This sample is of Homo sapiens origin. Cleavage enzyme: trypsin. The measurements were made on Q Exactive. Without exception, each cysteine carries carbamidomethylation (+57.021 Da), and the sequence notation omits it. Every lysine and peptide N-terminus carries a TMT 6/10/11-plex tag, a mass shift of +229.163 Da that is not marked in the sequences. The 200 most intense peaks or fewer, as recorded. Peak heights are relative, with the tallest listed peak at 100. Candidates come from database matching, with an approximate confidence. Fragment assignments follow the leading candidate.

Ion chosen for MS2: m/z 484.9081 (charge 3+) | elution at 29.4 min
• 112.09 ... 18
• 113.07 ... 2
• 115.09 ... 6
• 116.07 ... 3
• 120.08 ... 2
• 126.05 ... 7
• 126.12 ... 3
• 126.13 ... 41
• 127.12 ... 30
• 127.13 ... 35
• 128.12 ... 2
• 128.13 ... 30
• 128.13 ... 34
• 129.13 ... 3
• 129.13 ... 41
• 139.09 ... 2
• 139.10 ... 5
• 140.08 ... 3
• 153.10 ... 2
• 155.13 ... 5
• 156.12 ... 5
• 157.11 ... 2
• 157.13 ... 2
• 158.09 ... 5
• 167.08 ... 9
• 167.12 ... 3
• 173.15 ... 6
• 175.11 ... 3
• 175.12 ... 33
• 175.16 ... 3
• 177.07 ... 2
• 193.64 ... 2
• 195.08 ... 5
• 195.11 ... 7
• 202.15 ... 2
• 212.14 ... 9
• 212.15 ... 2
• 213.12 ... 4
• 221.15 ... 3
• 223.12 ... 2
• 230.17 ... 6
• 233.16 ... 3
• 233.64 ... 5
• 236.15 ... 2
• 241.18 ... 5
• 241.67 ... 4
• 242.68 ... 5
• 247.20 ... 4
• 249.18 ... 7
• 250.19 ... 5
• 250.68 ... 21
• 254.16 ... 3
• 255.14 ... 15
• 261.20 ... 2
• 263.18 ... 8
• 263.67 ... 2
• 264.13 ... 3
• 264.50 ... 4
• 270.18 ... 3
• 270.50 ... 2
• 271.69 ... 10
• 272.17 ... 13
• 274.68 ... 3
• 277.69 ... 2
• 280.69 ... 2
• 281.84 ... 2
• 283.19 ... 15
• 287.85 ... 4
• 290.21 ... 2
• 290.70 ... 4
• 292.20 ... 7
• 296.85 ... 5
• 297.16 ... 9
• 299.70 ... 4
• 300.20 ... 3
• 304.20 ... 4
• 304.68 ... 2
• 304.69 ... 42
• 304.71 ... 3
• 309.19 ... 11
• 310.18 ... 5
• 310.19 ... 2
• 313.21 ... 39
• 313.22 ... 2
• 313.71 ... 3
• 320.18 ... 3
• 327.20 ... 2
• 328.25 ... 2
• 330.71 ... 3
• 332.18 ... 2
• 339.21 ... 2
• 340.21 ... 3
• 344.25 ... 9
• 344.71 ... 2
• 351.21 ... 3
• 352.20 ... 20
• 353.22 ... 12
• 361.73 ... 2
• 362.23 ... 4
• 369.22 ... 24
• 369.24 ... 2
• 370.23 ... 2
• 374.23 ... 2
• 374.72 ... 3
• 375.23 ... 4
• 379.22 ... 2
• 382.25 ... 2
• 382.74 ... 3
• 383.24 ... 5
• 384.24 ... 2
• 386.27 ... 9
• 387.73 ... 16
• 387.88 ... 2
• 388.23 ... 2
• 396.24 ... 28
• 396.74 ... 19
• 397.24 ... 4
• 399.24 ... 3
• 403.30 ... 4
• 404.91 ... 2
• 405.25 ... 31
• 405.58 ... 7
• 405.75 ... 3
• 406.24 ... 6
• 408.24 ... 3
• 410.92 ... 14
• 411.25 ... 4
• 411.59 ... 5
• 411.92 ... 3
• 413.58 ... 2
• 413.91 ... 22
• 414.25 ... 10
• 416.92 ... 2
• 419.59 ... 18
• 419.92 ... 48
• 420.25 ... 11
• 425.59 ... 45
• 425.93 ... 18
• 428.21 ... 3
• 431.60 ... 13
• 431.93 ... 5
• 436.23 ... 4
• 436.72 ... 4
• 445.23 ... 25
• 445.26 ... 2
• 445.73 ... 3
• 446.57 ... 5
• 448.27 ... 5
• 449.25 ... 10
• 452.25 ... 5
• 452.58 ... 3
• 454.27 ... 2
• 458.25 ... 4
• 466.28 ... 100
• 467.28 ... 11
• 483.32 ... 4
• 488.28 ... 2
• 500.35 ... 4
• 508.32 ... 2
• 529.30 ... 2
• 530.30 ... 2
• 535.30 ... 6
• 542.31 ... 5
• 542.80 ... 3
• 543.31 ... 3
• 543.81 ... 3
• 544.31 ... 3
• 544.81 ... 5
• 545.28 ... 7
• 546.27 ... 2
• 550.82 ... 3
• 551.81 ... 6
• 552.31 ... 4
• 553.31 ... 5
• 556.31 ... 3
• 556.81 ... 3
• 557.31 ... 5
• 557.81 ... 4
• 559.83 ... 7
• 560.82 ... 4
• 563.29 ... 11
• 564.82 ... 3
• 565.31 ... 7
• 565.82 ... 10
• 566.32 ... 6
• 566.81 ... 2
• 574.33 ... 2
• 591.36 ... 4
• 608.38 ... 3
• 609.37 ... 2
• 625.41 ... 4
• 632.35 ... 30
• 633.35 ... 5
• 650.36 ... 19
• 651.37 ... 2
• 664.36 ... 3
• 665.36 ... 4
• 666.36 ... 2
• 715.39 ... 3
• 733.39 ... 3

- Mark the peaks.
  466.28 [y4] | 126.13 [tag reporter] | 129.13 [tag reporter] | 313.21 [b3-H3PO4(2+)] | 127.13 [tag reporter] | 128.13 [tag reporter] | 175.12 [y1] | 632.35 [y6-H3PO4] | 128.13 [tag reporter] | 127.12 [tag reporter] | 445.23 [b5-H3PO4(2+)] | 369.22 [y3] | 352.20 [y3-NH3] | 112.09 [imm(R-NH3)] | 255.14 [y2-NH3] | 272.17 [y2] | 467.28 [y4+i] | 449.25 [y4-NH3] | 271.69 [b2(2+)] | 386.27 [b1] | 263.18 [b2-NH3(2+)] | 535.30 [y5-H3PO4] | 230.17 [tag ion] | 233.64 [y4(2+)] | 448.27 [y4-H2O] | 158.09 [y1-NH3] | 633.35 [y6-H3PO4+i] | 452.25 [precursor-H3PO4(3+)] | 625.41 [b3-H3PO4] | 452.58 [precursor-H3PO4(3+)+i] | 351.21 [y3-H2O] | 313.71 [b3-H3PO4(2+)+i] | 126.12 [tag reporter] | 129.13 [tag reporter] | 254.16 [y2-H2O] | 445.73 [b5-H3PO4(2+)+i] | 157.11 [y1-H2O] | 370.23 [y3+i] | 193.64 [b1(2+)] | 128.12 [tag reporter] | 361.73 [b4-H3PO4(2+)]

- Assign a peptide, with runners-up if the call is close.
  RRT(ph)PS(ph)PPPR, probability 0.99